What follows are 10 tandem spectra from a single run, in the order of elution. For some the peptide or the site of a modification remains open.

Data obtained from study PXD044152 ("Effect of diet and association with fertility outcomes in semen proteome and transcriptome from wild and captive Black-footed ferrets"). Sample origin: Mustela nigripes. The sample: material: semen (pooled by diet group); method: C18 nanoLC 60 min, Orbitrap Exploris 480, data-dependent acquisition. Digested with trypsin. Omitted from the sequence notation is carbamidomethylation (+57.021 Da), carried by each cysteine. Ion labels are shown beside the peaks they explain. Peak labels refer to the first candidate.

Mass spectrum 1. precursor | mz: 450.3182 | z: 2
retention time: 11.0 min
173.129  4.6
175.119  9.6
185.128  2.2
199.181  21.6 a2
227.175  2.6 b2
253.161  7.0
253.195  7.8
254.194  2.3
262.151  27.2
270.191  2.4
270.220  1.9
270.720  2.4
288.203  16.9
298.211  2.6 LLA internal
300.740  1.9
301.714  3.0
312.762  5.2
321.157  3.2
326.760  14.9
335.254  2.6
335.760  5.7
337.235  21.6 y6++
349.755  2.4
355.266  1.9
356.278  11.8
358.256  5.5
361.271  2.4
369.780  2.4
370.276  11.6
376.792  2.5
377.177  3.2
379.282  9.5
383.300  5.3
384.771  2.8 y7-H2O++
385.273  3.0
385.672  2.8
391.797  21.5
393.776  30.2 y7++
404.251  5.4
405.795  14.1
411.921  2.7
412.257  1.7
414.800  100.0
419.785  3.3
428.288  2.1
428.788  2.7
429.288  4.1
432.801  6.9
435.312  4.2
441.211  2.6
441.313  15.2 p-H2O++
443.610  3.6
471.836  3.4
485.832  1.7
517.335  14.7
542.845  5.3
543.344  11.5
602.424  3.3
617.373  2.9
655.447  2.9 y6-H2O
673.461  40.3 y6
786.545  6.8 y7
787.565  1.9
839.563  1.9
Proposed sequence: LLLAIKTK
Est. probability: 50%

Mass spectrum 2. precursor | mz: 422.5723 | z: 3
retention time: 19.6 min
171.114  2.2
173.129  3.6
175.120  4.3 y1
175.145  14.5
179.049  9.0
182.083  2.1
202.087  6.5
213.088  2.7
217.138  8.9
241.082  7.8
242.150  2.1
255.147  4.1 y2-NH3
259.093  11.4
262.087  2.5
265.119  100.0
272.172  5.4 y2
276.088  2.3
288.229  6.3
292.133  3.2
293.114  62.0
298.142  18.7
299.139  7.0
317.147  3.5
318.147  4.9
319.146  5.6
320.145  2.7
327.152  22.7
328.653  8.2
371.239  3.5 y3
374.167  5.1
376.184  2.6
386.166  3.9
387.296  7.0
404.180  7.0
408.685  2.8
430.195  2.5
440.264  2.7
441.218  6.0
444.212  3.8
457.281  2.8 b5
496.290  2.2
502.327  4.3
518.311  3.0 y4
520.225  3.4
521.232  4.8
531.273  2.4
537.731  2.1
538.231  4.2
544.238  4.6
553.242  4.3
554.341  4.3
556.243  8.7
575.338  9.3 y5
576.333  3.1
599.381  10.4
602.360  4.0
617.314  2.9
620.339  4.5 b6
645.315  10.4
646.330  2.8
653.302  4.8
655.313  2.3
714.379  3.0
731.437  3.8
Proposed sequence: KAISGYAGFVPR
Est. probability: 90%
PTMs: none
Matched intensity: 7%

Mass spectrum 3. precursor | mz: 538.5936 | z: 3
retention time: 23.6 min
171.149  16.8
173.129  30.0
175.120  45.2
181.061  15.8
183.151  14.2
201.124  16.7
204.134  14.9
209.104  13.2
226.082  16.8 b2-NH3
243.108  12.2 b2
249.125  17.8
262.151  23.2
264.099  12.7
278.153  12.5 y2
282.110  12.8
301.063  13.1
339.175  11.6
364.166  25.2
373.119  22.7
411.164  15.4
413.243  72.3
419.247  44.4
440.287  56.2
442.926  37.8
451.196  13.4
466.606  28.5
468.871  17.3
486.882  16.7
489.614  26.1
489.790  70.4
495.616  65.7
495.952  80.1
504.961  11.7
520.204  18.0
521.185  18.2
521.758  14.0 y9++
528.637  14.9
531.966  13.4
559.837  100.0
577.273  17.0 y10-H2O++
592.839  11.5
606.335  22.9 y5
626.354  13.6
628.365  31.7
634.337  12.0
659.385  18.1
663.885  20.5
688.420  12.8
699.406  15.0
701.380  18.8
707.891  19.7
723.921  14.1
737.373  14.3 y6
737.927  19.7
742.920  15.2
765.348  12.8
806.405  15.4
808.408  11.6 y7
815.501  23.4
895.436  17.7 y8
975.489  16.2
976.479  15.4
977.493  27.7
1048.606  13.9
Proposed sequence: NQSLEFSAMKAEMK
Est. probability: 90%
PTMs: none
Matched intensity: 9%
Protein match: A-kinase anchor protein 4 (AKAP4, A0A8U0MUB6)

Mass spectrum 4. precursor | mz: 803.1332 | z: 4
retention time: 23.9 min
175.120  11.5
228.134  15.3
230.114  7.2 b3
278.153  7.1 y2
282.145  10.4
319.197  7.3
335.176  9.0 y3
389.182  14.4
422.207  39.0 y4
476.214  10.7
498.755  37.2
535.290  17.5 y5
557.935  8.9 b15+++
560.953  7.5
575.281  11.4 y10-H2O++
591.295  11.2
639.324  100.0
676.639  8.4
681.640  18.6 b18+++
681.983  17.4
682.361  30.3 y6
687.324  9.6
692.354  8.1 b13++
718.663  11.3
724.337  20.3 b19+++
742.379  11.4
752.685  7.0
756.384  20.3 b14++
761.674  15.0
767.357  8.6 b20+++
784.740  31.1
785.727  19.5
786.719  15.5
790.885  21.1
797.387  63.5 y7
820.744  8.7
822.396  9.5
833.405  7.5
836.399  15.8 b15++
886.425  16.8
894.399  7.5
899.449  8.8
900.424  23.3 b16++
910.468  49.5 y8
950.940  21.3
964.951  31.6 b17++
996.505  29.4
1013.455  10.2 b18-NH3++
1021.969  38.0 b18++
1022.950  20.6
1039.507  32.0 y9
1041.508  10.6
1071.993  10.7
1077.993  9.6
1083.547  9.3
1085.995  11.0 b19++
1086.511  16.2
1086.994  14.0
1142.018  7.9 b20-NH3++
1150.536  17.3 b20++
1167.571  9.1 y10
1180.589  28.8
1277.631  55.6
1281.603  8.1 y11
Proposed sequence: AASVSKRPDRGEEQCQENQELDFISGMK
Est. probability: 99%
PTMs: only the fixed ones
Matched intensity: 44%
Protein match: A-kinase anchor protein 4 (AKAP4, A0A8U0MUB6)
Probable second peptide in the scan: VQGQELSPYQPPSPPAQSGFHR, charge 3, m/z 803.06; its peaks: y1 175.120; b2 228.134; b7 742.379; y8 899.449; y9 996.505; y11 1180.589

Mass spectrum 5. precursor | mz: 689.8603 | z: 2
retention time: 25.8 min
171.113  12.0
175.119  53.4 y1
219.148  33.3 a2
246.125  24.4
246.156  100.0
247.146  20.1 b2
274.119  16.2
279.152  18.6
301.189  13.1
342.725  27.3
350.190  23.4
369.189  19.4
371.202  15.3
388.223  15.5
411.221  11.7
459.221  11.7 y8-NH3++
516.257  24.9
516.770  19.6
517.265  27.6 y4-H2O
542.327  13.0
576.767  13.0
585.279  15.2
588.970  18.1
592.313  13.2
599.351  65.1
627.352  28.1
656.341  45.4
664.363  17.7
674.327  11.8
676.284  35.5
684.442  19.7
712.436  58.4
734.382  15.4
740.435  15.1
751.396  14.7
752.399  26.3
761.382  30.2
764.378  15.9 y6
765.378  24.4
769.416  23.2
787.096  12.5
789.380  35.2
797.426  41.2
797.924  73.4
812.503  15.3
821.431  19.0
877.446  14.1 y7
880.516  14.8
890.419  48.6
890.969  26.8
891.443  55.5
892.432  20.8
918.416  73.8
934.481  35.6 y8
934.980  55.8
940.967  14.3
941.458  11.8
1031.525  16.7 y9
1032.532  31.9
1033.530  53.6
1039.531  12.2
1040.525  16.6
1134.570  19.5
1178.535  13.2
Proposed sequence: FVTPGLTQTMQR
Est. probability: 90%
PTMs: none
Matched intensity: 13%
Protein match: Spermatid-specific manchette-related protein 1 isoform X1 (CUNH9orf24, A0A8U0SJJ3)

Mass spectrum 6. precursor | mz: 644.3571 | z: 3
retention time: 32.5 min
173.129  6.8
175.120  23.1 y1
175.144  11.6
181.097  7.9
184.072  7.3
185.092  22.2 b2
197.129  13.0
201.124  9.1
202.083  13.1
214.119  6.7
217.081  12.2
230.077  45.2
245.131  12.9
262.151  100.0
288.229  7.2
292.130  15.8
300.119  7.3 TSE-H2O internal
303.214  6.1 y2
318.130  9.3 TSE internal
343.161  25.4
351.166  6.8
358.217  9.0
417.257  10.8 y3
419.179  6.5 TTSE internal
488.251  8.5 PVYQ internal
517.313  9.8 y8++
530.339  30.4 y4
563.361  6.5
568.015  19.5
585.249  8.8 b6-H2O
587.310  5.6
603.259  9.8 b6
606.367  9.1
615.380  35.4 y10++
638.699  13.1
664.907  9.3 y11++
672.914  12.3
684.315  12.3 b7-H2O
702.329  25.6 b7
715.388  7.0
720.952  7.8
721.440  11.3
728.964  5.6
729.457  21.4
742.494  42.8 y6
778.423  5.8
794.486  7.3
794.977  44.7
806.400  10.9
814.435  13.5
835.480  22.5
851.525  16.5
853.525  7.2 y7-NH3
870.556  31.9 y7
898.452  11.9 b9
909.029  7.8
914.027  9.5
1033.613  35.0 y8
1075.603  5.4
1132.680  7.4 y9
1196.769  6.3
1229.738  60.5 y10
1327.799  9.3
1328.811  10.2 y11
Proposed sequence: SPTTSEVPVYQVILNKR
Est. probability: 99%
PTMs: none
Matched intensity: 43%
Protein match: Probable threonine protease PRSS50 (PRSS50, M3YUP0)

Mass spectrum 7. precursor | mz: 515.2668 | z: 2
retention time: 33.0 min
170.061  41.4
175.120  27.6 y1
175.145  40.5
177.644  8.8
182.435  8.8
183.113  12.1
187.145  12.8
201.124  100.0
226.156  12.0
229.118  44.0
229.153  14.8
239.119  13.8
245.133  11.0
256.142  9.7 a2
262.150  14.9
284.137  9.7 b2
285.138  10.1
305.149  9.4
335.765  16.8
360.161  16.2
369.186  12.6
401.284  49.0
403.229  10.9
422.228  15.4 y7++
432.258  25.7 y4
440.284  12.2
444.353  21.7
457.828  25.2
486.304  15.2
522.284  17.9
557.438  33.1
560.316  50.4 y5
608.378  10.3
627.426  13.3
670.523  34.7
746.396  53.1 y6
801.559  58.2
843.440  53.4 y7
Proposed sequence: WPWQGSLR
Est. probability: 99%
PTMs: none
Matched intensity: 26%

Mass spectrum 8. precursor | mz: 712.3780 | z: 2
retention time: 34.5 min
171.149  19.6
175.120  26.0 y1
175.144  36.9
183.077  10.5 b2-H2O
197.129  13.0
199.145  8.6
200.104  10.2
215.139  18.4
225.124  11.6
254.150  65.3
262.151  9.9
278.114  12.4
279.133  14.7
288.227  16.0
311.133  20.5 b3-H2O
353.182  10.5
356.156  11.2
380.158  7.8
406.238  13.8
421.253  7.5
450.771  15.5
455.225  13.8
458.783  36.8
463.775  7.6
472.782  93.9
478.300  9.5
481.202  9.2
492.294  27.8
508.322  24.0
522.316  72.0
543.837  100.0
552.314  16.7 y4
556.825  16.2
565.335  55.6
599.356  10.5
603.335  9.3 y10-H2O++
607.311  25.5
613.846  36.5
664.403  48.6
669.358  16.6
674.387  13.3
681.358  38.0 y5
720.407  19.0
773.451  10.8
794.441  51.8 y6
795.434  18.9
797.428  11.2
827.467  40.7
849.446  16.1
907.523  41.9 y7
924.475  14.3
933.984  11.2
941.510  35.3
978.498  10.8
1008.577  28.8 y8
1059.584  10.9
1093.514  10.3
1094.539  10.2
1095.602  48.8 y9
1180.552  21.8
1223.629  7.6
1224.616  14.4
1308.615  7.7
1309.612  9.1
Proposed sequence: EAQSTLIETLYR
Est. probability: 99%
PTMs: none
Matched intensity: 20%
Protein match: Serine/threonine-protein phosphatase with EF-hands (PPEF1, M3XV16)

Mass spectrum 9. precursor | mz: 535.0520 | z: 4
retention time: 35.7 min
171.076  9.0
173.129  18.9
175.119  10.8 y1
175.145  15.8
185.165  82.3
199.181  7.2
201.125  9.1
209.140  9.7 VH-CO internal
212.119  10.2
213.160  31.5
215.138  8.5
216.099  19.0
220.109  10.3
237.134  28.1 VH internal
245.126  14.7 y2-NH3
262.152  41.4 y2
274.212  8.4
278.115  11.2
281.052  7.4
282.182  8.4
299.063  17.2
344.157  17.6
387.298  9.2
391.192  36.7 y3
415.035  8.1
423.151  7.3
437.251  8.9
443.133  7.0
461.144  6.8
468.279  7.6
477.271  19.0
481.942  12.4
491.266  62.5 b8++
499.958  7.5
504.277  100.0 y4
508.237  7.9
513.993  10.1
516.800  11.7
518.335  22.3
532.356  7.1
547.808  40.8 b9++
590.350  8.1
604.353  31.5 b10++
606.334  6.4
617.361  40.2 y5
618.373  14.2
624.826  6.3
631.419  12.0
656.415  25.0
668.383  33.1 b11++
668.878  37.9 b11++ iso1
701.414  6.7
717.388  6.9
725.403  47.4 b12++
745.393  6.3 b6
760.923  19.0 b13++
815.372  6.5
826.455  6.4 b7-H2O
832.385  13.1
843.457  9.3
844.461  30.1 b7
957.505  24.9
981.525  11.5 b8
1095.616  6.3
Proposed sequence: AIFREQVHLIQNAIIESR
Est. probability: 99%
PTMs: none
Matched intensity: 51%

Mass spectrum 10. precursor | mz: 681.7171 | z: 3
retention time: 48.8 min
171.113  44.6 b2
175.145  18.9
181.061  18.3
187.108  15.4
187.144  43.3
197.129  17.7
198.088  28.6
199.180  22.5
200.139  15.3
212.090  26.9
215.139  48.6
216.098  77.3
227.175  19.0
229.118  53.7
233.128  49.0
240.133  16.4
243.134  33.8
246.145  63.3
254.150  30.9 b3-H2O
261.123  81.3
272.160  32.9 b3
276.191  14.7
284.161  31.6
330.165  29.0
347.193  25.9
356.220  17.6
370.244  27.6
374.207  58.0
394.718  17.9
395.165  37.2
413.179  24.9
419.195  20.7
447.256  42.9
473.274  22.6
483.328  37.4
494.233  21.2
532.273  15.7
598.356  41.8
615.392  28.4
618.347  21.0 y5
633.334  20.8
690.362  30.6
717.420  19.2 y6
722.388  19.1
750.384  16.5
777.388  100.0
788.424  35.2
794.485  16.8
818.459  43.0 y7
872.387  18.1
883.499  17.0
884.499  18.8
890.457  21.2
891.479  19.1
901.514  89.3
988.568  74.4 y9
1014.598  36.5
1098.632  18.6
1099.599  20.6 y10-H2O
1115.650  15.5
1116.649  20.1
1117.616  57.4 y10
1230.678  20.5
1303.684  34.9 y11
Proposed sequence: GLTLIELWEGLTVDDIKK
Est. probability: 90%
PTMs: none
Matched intensity: 18%